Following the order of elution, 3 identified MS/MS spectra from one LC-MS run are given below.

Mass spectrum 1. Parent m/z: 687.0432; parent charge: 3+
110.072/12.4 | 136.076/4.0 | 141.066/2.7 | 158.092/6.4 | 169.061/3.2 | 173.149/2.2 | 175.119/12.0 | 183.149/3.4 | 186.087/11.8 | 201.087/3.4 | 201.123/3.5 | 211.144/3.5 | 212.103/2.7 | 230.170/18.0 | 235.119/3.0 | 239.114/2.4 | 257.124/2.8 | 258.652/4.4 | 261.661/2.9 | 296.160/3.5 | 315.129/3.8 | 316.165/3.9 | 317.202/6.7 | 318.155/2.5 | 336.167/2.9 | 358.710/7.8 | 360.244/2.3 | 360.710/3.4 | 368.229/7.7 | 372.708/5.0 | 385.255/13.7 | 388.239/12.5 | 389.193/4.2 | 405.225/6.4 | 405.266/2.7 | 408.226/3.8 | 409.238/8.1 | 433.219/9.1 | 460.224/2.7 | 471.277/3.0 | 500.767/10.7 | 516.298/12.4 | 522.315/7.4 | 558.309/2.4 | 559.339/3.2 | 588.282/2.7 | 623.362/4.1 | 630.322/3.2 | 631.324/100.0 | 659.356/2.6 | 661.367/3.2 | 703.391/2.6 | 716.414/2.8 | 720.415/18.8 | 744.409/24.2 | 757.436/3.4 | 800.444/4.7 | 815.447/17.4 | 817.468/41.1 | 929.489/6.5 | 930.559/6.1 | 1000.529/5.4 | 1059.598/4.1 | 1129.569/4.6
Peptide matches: {"[TMT6plex]-SAQDIANAELPPTHPIR": "near certain"}
Precursor error: +0.8 ppm | Share of listed intensity explained: 82% | Backbone bonds with an ion: 15 of 16 | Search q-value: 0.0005 | Observed mass: 2058.108 Da
Fragment assignments:
- b4, 631.32
- y7, 817.47
- b5, 744.41
- y6, 720.42
- whole tag, 230.17
- b6, 815.45
- y3, 385.26
- b2, 388.24
- H immonium, 110.07
- b3, 516.30
- y1, 175.12
- internal-AN, 186.09
- internal-PPTH, 433.22
- y7++, 409.24
- y3-NH3, 368.23
- y4, 522.32
- b1, 317.20
- b7, 929.49
- y1-NH3, 158.09
- y8, 930.56
- b8, 1000.53
- y7-NH3, 800.44
- b9, 1129.57
- y5, 623.36
- y9, 1059.60
- internal-AQD, 315.13
- internal-LP, 211.14
- internal-PPT, 296.16
- internal-AE, 201.09
- internal-LP-CO, 183.15
- y6++, 360.71
- internal-HP, 235.12
- y4++, 261.66
- internal-PTH, 336.17
- a5, 716.41
- internal-ANA, 257.12
- y6-NH3, 703.39
- internal-PTH-H2O, 318.16
- internal-TH, 239.11
- a2, 360.24

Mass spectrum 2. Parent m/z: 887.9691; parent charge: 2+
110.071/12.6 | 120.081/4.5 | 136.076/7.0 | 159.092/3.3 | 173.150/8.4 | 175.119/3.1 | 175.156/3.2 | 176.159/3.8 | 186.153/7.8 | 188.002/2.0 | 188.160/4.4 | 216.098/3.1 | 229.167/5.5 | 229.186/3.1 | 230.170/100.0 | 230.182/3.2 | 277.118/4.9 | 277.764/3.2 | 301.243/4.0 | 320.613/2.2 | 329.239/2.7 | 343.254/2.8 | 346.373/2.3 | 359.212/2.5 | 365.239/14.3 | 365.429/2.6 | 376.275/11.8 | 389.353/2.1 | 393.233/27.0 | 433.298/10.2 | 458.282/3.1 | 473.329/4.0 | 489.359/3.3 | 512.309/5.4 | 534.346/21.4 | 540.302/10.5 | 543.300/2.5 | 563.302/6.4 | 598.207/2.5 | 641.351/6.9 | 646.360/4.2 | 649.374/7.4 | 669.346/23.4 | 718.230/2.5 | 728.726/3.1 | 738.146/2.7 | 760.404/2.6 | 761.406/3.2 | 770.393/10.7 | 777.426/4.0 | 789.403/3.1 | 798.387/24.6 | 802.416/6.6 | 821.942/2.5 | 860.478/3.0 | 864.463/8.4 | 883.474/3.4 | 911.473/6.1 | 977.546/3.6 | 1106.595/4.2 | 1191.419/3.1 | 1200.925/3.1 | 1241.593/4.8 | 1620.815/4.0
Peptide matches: {"[TMT6plex]-YFEEISQDTGK[TMT6plex]": "near certain"}
Precursor error: +2.6 ppm | Share of listed intensity explained: 69% | Backbone bonds with an ion: 10 of 10 | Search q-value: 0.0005 | Observed mass: 1773.924 Da
Fragment assignments:
- whole tag, 230.17
- b1, 393.23
- b4, 798.39
- b3, 669.35
- y3, 534.35
- a1, 365.24
- y1, 376.28
- a4, 770.39
- b2, 540.30
- y2, 433.30
- y6, 864.46
- y4, 649.37
- Y immonium, 136.08
- a3, 641.35
- b5, 911.47
- a2, 512.31
- internal-FE, 277.12
- b8, 1241.59
- F immonium, 120.08
- y8, 1106.60
- y5, 777.43
- y7, 977.55
- a5, 883.47
- internal-SQ, 216.10
- y5-NH3, 760.40

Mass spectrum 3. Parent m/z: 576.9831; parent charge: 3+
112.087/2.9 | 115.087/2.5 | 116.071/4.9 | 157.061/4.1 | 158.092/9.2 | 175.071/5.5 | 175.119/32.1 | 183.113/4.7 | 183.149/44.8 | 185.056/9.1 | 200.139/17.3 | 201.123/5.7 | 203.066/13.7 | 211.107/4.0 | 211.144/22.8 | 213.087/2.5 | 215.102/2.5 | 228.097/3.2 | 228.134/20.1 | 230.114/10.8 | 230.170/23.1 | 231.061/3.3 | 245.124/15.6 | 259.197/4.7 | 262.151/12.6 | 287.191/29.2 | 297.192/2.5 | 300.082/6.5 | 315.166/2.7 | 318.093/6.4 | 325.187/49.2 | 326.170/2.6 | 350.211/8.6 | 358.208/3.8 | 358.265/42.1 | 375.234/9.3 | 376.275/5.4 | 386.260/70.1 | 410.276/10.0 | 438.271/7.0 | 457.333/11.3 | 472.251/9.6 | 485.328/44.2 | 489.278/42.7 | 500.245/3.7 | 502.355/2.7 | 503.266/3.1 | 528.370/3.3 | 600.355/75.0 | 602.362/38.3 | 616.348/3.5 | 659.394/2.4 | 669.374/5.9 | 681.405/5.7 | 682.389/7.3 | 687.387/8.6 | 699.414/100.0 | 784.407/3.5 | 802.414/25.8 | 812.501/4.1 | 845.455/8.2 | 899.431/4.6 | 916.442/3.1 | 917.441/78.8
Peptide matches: {"[TMT6plex]-GVVDSDDLPLNISR": "near certain"}
Precursor error: +1.0 ppm | Share of listed intensity explained: 92% | Backbone bonds with an ion: 13 of 13 | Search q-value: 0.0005 | Observed mass: 1727.927 Da
Fragment assignments:
- y6, 699.41
- b7, 917.44
- b4, 600.36
- b2, 386.26
- internal-PLN, 325.19
- internal-LP-CO, 183.15
- b3, 485.33
- y4, 489.28
- a2, 358.27
- y5, 602.36
- y1, 175.12
- b1, 287.19
- b6, 802.41
- whole tag, 230.17
- internal-LP, 211.14
- internal-LN, 228.13
- internal-LN-CO, 200.14
- y2-NH3, 245.12
- internal-DS, 203.07
- y2, 262.15
- a3, 457.33
- y4-NH3, 472.25
- y3, 375.23
- y1-NH3, 158.09
- internal-DS-H2O, 185.06
- b5, 687.39
- y6++, 350.21
- y6-NH3, 682.39
- internal-LPLN, 438.27
- internal-DSD-H2O, 300.08
- internal-DSD, 318.09
- b5-H2O, 669.37
- internal-IS, 201.12
- y6-H2O, 681.41
- internal-DS-CO, 175.07
- internal-IS-H2O, 183.11
- a1, 259.20
- b7-H2O, 899.43
- y7, 812.50
- y3-NH3, 358.21
- b6-H2O, 784.41
- internal-DD, 231.06
- R-NH3 immonium, 112.09
- internal-NIS, 315.17
- internal-DLP, 326.17
- internal-VD, 215.10
- a5, 659.39

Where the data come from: Taxonomy: Lathyrus oleraceus subsp. oleraceus. The peptides come from proteins digested with trypsin. Spectra were acquired by HCD fragmentation; the instrument was Q Exactive.